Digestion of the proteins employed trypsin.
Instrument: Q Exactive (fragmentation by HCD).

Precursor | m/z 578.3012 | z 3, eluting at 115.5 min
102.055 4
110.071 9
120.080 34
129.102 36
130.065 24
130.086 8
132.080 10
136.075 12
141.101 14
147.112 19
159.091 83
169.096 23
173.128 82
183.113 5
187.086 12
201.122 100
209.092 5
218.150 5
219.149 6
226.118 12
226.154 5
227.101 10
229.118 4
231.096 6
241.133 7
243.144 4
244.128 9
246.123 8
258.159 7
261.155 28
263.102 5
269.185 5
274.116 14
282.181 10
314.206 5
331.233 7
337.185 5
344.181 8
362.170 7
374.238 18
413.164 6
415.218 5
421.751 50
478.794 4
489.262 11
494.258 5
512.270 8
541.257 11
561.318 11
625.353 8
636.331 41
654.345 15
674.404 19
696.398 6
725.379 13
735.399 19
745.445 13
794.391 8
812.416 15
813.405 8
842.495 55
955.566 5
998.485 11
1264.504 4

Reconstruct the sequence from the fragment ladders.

The precursor m/z of 578.3012 at charge 3+ translates to a neutral mass of 1731.882 Da.

y series | from C-terminus | start H2O + H+ (19.018):
y1 147.112: +128.094 = K
y2 261.155: +114.043 = N
y3 374.238: +113.083 = L/I
y4 489.262: +115.024 = D
y5 636.331: +147.069 = F
y6 735.399: +99.068 = V
End of the y ladder to MH+: 997.49 = a stretch of undetermined residues

b series from the N-terminal end, starting value H+ (1.007):
b2 226.154: +225.147 = a gap that fits K + P (order open)
b ion 541.257: +315.103 = a gap that fits E + W (order open)
b ion 654.345: +113.088 = L/I
b ion 725.379: +71.034 = A
b ion 812.416: +87.037 = S
b ion 998.485: +186.069 = W

So far the sequence reads [225.147 Da][315.103 Da]LASWVFDLNK, with masses in place of the unread parts. I and L are not distinguished.

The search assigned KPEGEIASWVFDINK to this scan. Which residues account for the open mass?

- KP: calculated 225.148, observed 225.147
- EGE: calculated 315.107, observed 315.103
Total: 1731.883 Da calculated, 1731.882 Da from the precursor.

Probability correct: 0.99
Fragment assignments:
immonium E	102.06
immonium F	120.08
y1-18	129.10
y1-17	130.09
y1	147.11
immonium W	159.09
b3-18^2	169.10
b2	226.15
y2-18	243.14
y2-17	244.13
y2	261.16
b3-18	337.19
internal VFD	362.17
y3	374.24
internal PEGE	413.16
y4	489.26
b5	541.26
y5	636.33
b6	654.35
b7	725.38
y6	735.40
b8-18	794.39
b8	812.42
b9	998.49